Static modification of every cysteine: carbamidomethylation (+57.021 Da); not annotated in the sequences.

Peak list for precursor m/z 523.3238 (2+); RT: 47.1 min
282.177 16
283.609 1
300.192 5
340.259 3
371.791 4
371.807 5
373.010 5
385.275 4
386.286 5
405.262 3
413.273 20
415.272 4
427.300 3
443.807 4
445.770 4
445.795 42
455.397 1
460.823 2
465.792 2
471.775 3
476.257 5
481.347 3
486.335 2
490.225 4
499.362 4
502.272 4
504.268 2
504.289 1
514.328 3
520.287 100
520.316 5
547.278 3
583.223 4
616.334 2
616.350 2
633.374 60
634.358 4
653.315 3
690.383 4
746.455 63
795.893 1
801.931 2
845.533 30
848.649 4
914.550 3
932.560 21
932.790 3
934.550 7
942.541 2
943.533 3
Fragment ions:
m/z 282.177: b3-H2O
m/z 300.192: b3
m/z 413.273: b4
m/z 502.272: y4-H2O
m/z 514.328: prec-H2O²⁺
m/z 520.287: y4
m/z 616.350: y5-NH3
m/z 633.374: y5
m/z 746.455: y6
m/z 845.533: y7
m/z 914.550: y8-H2O
m/z 932.560: y8
Sequence: LSVLIPTFR
Estimated confidence: firm
Elemental formula: C50H84N12O12
Precursor error: -0.1 ppm
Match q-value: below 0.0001
Protein match: Glycosyltransferase hfsG (hfsG, A0A0H3C998)
Taxon: Caulobacter vibrioides
Precursor neutral mass: 1044.633 Da
Order taken from the database: P6-R9

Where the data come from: Source organism: Caulobacter vibrioides NA1000. Recorded for this sample: strain: NA1000; medium: PYE. Digest: trypsin. Tandem mass spectra were obtained on timsTOF Pro.